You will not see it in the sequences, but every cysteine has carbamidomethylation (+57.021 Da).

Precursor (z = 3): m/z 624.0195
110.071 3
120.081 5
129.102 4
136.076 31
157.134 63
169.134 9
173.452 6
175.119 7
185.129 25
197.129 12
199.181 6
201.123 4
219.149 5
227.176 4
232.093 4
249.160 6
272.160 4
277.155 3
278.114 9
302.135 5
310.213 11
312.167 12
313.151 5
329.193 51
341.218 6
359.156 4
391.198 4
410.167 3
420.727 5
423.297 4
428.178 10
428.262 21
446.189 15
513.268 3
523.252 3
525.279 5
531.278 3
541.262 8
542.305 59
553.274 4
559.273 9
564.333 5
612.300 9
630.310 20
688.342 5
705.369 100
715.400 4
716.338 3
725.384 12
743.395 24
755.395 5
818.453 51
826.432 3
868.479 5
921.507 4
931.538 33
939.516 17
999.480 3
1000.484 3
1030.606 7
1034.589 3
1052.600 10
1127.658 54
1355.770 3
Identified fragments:
mz,ion
175.119,y(1) +R
329.193,y(3) +PG
428.262,y(4) +V
542.305,y(5) +N
705.369,y(6) +Y
818.453,y(7) +L
931.538,y(8) +L
1030.606,y(9) +V
1127.658,y(10) +P
564.333,y(10)^2
1355.770,y(12) +DI
185.129,b(2) +AI
272.160,b(3) +S
630.310,b(7)
743.395,b(8) +I
939.516,b(10) +PV
1052.600,b(11) +L
312.167,y(3)-NH3
525.279,y(5)-NH3
688.342,y(6)-NH3
612.300,b(7)-H2O
725.384,b(8)-H2O
921.507,b(10)-H2O
1034.589,b(11)-H2O
157.134,a(2)
715.400,a(8)
169.134,internal-PV-CO
197.129,internal-PV
199.181,internal-LL-CO
201.123,internal-IS
227.176,internal-LL
232.093,internal-SGS
249.160,internal-LY-CO
277.155,internal-LY
278.114,internal-YN
302.135,internal-SVD
310.213,internal-IPV
359.156,internal-GSVD
391.198,internal-LYN
423.297,internal-IPVL
136.076,imm(Y)
Best candidate: AISGSVDIPVLLYNVPGR
Confidence: 0.99
Modifications: none
Share of listed intensity explained: 86%
Bond coverage: 13 of 17

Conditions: The study covers Sulfurospirillum multivorans and Sulfurospirillum cavolei NBRC 109482. Conditions of this sample: material: cells; extract: crude extract, short SDS gel cleanup. The peptides come from proteins digested with trypsin. Note that the data were acquired on Orbitrap Fusion with HCD fragmentation.